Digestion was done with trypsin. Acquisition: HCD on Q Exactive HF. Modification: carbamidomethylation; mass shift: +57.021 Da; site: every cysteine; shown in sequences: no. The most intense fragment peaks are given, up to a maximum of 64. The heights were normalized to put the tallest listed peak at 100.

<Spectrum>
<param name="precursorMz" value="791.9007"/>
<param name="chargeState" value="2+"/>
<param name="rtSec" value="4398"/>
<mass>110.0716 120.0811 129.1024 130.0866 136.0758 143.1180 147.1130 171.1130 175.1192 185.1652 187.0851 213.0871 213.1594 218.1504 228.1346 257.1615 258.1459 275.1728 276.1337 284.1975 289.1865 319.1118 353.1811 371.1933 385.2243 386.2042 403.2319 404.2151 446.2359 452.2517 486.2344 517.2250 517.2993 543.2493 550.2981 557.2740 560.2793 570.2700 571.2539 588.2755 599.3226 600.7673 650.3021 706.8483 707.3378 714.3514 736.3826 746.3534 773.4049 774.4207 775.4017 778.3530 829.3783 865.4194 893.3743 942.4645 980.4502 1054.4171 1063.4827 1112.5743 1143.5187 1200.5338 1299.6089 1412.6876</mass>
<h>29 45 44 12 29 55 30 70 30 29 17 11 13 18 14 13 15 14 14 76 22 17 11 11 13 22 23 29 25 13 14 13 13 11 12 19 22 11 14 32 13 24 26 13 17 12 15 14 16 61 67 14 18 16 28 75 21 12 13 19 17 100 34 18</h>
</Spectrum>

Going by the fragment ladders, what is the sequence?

Since the precursor at m/z 791.9007 has charge 2+, its neutral mass is 1581.787 Da.

y series, C-terminal end first, starting from the mass of water plus a proton (19.018):
y1 147.1130: +128.0952 = K
y2 218.1504: +71.0374 = A
y4 452.2517: +234.1013 = a mass that would fit A + Y, or F + S, or H + P
y5 599.3226: +147.0709 = F
y6 736.3826: +137.0600 = H
y7 865.4194: +129.0368 = E
y8 980.4502: +115.0308 = D
y9 1143.5187: +163.0685 = Y
y10 1200.5338: +57.0151 = G
y11 1299.6089: +99.0751 = V
y12 1412.6876: +113.0787 = L/I
From: last y ion; to: whole peptide (MH+); difference: 170.11 = a mass that would fit A + V, or G + L/I

b ions read from the N-terminal end; the starting point is a proton (1.007):
b2 171.1130: +170.1057 = a mass that would fit A + V, or G + L/I
b3 284.1975: +113.0845 = L/I

The steps fix [170.1057]LVGYDEHF[234.1013]AK, where a mass stands for residues that they leave open. Any L could be I.

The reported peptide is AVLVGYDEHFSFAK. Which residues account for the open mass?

AV weighs 170.106, for the gap of 170.1057.
SF weighs 234.100, for the gap of 234.1013.
The peptide's calculated mass is 1581.783 Da.

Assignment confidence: 0.99
Annotation: 110.0716 [immonium H], 120.0811 [immonium F], 129.1024 [y1-18], 130.0866 [y1-17], 136.0758 [immonium Y], 143.1180 [a2], 147.1130 [y1], 171.1130 [b2], 185.1652 [VL-28 internal], 213.1594 [VL internal], 218.1504 [y2], 284.1975 [b3], 452.2517 [y4], 557.2740 [b10-18^2], 599.3226 [y5], 600.7673 [y10^2], 650.3021 [y11^2], 706.8483 [y12^2], 736.3826 [y6], 865.4194 [y7], 980.4502 [y8], 1143.5187 [y9], 1200.5338 [y10], 1299.6089 [y11], 1412.6876 [y12]